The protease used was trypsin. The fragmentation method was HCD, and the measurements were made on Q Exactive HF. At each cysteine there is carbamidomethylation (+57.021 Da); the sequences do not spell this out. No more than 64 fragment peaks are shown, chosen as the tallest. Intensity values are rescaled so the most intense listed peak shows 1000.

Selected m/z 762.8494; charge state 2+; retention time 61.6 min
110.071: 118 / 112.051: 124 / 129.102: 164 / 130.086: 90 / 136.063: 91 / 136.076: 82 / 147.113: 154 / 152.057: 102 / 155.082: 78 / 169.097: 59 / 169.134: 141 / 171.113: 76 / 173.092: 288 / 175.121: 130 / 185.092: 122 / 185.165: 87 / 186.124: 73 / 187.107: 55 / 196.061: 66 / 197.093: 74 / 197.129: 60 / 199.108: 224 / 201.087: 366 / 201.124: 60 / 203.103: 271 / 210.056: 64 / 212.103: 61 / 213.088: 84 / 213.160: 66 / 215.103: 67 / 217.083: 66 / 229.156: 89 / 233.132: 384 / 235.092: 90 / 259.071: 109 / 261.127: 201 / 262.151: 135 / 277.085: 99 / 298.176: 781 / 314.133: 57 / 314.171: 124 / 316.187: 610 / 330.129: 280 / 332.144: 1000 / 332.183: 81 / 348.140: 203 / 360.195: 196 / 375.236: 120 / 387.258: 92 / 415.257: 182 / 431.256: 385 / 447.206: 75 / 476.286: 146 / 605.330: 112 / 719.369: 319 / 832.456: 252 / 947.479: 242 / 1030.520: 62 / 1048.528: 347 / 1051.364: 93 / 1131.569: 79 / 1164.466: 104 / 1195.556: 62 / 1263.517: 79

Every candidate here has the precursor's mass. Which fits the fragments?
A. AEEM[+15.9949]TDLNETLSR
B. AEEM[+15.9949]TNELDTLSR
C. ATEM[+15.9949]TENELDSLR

Option A, AEEM[+15.9949]TDLNETLSR.

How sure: 99%
Fragment assignments:
173.09 → a2
175.12 → y1
201.09 → b2
262.15 → y2
330.13 → b3
375.24 → y3
476.29 → y4
605.33 → y5
719.37 → y6
832.46 → y7
947.48 → y8
1030.52 → y9-H2O
1048.53 → y9
1131.57 → y10-CH4SO
1195.56 → y10